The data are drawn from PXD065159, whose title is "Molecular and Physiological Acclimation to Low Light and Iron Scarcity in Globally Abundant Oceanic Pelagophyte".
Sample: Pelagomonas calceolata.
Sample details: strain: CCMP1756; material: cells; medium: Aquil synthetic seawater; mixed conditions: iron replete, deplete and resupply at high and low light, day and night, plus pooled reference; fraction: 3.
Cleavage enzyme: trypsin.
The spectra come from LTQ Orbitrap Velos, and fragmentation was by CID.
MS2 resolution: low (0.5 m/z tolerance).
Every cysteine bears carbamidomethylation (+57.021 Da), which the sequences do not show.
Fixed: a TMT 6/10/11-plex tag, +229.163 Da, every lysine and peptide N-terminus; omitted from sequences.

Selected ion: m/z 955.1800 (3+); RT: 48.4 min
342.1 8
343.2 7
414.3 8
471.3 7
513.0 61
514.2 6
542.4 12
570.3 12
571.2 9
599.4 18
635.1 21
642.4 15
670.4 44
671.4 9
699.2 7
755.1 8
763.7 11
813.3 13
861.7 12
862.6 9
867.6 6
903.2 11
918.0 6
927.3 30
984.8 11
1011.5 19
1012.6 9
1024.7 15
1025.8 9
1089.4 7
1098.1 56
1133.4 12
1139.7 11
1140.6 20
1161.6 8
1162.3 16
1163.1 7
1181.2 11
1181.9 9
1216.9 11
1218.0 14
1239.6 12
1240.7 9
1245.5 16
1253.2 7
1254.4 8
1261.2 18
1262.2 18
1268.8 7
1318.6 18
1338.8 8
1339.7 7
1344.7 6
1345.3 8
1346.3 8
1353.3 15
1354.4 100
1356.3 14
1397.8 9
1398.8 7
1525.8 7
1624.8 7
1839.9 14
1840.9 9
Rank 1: LAQGAPEDEVVQEEDYKQK - 99%
Chemical formula: C117[13C]12H206N27[15N]3O42
Calculated monoisotopic mass: 2862.5220 Da
Precursor error: -1.3 ppm
Share of listed intensity explained: 54%
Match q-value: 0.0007
Source protein: PX domain-containing protein (PCAL00307_LOCUS21353, A0A7S4A709)
Position in protein: 408-426
Species: Pelagomonas calceolata
Precursor neutral mass: 2862.518 Da
Residues the ladder does not order: P6-E7, K17-K19
Matched peaks:
513.0 y4^2
670.4 b5
927.3 y11^2
635.1 y6^2
1140.6 b9
1011.5 b8
599.4 b4
1261.2 y18^2
642.4 a5
1024.7 y4
1839.9 b15
813.3 y9^2
542.4 b3
861.7 y3
1133.4 y15^2
1239.6 b10
570.3 y5^2
984.8 y12^2
1139.7 y5
763.7 y8^2
1840.9 b15+i
671.4 b5+i
1240.7 b10+i
1397.8 y7
1025.8 y4+i
1012.6 b8+i
1338.8 b11
1161.6 y16^2
414.3 b2
1624.8 y9
1268.8 y6
1339.7 b11+i
1525.8 y8
1398.8 y7+i
918.0 y11-H2O^2